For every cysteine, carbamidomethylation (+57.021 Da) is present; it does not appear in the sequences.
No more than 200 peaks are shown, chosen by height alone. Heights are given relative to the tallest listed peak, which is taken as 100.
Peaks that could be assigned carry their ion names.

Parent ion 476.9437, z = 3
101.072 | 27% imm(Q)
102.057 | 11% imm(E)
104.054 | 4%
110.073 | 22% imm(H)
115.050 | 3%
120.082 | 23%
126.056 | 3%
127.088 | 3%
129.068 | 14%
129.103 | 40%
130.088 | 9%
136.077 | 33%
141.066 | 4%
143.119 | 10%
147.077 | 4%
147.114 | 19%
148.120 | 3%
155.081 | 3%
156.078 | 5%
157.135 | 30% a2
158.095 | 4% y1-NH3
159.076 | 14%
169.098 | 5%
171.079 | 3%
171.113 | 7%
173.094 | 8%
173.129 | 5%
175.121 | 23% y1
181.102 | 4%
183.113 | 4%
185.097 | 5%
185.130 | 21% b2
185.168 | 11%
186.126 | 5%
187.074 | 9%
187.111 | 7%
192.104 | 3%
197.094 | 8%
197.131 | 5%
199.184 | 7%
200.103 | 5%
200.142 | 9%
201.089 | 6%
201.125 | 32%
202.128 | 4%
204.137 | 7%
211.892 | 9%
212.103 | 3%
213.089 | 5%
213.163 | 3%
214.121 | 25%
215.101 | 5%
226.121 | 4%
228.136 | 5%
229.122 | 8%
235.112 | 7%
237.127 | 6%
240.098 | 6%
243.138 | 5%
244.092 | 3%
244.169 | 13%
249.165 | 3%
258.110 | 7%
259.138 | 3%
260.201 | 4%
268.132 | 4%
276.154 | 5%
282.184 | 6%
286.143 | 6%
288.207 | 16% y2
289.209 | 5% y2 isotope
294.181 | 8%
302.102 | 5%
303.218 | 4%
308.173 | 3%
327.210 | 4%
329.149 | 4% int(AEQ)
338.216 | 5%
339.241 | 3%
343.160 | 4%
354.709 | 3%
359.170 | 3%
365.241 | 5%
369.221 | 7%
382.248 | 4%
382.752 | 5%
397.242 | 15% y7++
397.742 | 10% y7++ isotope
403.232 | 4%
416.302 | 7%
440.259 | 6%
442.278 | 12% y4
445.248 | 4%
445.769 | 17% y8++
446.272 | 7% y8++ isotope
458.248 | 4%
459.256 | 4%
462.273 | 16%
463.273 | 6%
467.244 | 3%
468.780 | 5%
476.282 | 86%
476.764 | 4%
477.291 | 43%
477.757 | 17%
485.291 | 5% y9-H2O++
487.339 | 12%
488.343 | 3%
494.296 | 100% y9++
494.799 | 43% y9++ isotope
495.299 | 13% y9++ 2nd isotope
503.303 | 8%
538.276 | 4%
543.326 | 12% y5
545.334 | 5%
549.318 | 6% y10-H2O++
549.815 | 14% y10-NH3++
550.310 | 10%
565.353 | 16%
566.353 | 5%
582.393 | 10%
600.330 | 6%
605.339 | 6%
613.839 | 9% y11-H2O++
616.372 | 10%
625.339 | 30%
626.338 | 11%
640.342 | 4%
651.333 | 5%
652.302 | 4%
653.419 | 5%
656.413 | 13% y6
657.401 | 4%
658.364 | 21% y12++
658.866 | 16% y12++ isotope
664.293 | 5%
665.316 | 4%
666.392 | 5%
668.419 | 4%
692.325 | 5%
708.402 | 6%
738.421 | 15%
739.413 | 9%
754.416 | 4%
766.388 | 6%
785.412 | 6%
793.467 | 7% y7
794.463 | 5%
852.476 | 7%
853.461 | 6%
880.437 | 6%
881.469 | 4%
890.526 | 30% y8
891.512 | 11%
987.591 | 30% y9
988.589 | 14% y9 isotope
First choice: IAEQPPHLTPGIR
Chance of being right: 0.99
Theoretical neutral mass: 1427.7885 Da; Precursor mass error: +14.5 ppm; Cleavages seen: 10 of 12; Peptide ends: one end was not made by the enzyme; Order not fixed by the main ion series: E3-Q4, P10-G11

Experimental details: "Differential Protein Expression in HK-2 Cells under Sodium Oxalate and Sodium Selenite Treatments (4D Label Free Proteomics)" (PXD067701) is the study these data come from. The sample was prepared from Homo sapiens. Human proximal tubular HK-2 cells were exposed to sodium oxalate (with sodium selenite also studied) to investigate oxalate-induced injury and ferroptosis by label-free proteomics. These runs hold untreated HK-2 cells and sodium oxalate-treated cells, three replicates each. Conditions of this sample: strain: HK-2; material: cells. Protease for the digest: trypsin. Data were collected with HCD fragmentation on Q Exactive.